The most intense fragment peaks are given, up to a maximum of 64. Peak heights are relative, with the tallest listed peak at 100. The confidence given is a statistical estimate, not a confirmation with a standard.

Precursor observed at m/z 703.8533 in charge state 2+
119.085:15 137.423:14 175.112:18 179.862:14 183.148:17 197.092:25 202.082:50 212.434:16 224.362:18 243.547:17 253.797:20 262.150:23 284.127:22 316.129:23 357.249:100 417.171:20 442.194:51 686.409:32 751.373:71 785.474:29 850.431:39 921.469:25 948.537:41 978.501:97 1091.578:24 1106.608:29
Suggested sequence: SNNLGAVGFLGDSR, 99%
Chemical formula: C59H95N19O21; Calculated monoisotopic mass: 1405.6950 Da; Error: -2.1 ppm; Intensity explained: 44%; Bond coverage: 7 of 13; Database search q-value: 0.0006; Residues whose order the peaks leave open: S1-N2, G8-D12, S13-R14
Annotation:
119.085 15 none
137.423 14 none
175.112 18 none
179.862 14 none
183.148 17 none
197.092 25 none
202.082 50 b2
212.434 16 none
224.362 18 none
243.547 17 none
253.797 20 none
262.150 23 y2
284.127 22 none
316.129 23 b3
357.249 100 none
417.171 20 y4-NH3
442.194 51 none
686.409 32 none
751.373 71 y7
785.474 29 none
850.431 39 y8
921.469 25 y9
948.537 41 none
978.501 97 y10
1091.578 24 y11
1106.608 29 none

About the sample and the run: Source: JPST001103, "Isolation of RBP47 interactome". Organism(s): Arabidopsis thaliana. The enzyme used for digestion was trypsin. Tandem mass spectra were obtained on LTQ Orbitrap.